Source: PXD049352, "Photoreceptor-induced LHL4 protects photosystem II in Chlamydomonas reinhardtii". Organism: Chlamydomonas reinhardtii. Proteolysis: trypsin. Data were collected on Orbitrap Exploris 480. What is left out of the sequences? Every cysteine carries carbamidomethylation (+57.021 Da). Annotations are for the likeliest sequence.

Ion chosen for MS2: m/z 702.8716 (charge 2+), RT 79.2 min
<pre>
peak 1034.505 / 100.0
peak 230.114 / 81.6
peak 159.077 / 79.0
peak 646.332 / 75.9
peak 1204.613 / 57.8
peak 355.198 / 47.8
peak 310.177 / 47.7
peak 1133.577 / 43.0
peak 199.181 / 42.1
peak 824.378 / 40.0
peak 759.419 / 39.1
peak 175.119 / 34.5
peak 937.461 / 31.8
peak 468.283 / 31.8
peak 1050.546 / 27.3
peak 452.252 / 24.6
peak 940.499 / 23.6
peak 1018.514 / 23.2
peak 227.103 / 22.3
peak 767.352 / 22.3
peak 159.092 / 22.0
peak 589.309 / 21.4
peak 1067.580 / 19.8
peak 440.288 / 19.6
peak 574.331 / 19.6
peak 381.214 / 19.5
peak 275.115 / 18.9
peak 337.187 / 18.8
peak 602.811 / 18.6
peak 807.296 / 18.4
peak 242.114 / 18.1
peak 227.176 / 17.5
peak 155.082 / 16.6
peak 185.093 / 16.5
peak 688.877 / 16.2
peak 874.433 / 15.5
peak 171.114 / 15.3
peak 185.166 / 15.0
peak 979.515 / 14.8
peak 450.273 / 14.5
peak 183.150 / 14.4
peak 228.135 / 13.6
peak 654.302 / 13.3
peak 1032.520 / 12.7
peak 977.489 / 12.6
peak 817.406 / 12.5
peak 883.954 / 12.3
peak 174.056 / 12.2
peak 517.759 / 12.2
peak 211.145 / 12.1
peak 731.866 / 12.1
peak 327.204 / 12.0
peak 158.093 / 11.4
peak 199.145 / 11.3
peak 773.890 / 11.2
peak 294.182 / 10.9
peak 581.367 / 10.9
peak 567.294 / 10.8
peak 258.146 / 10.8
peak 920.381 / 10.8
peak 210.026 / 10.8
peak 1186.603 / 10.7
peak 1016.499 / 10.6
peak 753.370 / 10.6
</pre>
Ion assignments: y(7)+ at 767.352 | y(8)+ at 824.378 | y(9)+ at 937.461 | y(10)+ at 1050.546 | y(13)++ at 646.332 | b(2)+ at 211.145 | b(4)+ at 355.198 | b(5)+ at 468.283 | b(6)+ at 581.367 | y(2)-H2O+ at 227.103 | b(4)-H2O+ at 337.187 | b(5)-H2O+ at 450.273 | a(2)+ at 183.150 | a(4)+ at 327.204 | a(5)+ at 440.288 | internal PGS at 242.114 | internal GSI at 258.146
Likeliest peptide: IPGSILGPE(-h2o)DAKPE [45%] or IPGSILGPED(-h2o)AKPE [25%] or IPGSILGPEDAKPE(-h2o) [15%] or something unlisted [15%]
The doubt is over which residue is modified.